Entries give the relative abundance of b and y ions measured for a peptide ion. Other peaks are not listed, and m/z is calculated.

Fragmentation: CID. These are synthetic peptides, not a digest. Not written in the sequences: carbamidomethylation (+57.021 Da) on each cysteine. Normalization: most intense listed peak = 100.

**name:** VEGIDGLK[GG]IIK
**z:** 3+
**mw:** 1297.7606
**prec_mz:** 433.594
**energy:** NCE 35
"Ion m/z","I","annotation"
"130.602","2","y2 2+"
"147.113","6","y1"
"229.118","17","b2"
"260.197","9","y2"
"286.140","4","b3"
"308.213","6","y4 2+"
"364.755","2","y5 2+"
"373.281","12","y3"
"393.266","14","y6 2+"
"399.224","2","b4"
"450.779","9","y7 2+"
"463.751","1","b8 2+"
"507.321","6","y8 2+"
"514.251","5","b5"
"520.293","2","b9 2+"
"535.832","100","y9 2+"
"571.272","6","b6"
"600.353","29","y10 2+"
"615.419","16","y4"
"684.356","4","b7"
"728.503","1","y5"
"785.524","3","y6"
"900.551","5","y7"
"926.494","2","b8"
"1039.578","2","b9"

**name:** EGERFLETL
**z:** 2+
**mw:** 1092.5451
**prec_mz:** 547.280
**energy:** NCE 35
"Ion m/z","I","annotation"
"187.071","6","b2"
"233.150","61","y2"
"316.114","2","b3"
"362.192","18","y3"
"366.687","2","b6 2+"
"389.727","2","y6 2+"
"431.209","7","b7 2+"
"454.248","10","y7 2+"
"472.215","7","b4"
"475.276","8","y4"
"481.733","100","b8 2+"
"482.759","7","y8 2+"
"619.283","9","b5"
"622.345","8","y5"
"732.367","51","b6"
"778.446","5","y6"
"861.410","93","b7"
"907.488","1","y7"
"962.458","18","b8"
"964.510","1","y8"

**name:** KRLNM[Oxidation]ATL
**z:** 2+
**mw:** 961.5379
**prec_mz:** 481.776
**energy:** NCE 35
"Ion m/z","I","annotation"
"233.150","28","y2"
"285.203","12","b2"
"304.187","4","y3"
"330.187","4","b5 2+"
"365.705","24","b6 2+"
"398.287","36","b3"
"416.229","100","b7 2+"
"417.729","8","y7 2+"
"451.222","32","y4"
"512.330","12","b4"
"659.366","16","b5"
"678.349","4","y6"
"730.403","36","b6"
"834.450","8","y7"